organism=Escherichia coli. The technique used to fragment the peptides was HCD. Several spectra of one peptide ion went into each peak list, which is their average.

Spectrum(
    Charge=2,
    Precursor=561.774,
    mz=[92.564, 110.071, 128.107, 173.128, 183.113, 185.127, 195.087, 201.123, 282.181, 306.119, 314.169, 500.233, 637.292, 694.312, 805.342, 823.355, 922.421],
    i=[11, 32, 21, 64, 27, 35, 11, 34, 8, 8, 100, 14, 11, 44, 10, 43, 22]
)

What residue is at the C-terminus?
The residue is arginine (R).

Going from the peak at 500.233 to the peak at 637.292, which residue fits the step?
The interval measures 137.059 and matches histidine (H), residue mass 137.059.

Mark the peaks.
y1 +R(+10)	185.13
y2 +E	314.17
y4 +AD	500.23
y5 +H	637.29
y6 +G	694.31
y7 +E	823.36
y8 +V	922.42
b2 +VT	201.12
y7-18	805.34
b2-18	183.11
b3-18	282.18
a2	173.13
int GH	195.09
immonium H	110.07

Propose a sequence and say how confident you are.
VTVEGHADER(+10)
Reliability: 0.99